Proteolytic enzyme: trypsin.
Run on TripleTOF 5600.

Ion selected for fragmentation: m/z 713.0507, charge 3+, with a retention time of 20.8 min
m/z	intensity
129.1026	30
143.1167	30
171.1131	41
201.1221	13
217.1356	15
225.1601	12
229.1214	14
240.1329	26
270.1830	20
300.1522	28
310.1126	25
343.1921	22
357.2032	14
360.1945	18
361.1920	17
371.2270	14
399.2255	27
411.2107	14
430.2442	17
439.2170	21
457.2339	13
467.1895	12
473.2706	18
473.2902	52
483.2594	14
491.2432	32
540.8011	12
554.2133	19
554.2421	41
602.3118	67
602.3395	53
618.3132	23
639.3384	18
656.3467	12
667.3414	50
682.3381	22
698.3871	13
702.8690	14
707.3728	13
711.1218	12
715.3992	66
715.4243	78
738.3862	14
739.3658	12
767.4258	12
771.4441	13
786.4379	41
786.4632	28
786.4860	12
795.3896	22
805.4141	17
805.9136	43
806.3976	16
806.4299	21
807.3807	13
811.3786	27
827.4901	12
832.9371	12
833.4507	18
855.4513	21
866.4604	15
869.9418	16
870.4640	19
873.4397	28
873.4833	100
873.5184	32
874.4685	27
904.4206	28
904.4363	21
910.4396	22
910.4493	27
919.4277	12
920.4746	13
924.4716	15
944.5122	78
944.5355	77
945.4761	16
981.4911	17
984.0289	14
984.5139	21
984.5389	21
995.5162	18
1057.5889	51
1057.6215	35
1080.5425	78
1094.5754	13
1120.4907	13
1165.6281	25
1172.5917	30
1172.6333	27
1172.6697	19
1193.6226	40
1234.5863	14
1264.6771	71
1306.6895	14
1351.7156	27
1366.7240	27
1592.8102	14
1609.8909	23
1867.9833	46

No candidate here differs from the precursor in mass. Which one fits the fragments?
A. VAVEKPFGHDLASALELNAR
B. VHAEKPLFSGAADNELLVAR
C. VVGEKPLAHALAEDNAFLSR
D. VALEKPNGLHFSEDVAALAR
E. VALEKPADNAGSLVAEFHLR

A.

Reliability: 0.99
Annotated peaks:
360.1945	y3
473.2902	y4
715.3992	y6
786.4379	y7
873.4833	y8
944.5122	y9
1057.5889	y10
1172.6333	y11
1366.7240	y13
805.9136	y15++
1867.9833	y17
984.0289	y18++
171.1131	b2
270.1830	b3
399.2255	b4
771.4441	b7
483.2594	b9++
1080.5425	b10
1193.6226	b11
1264.6771	b12
1351.7156	b13
832.9371	b16++
698.3871	y6-NH3
855.4513	y8-H2O
1592.8102	y15-H2O
667.3414	b13-H2O++
702.8690	b14-H2O++
143.1167	a2
371.2270	a4
707.3728	parent-NH3+++
430.2442	int. KPFG
984.5389	y18++ iso1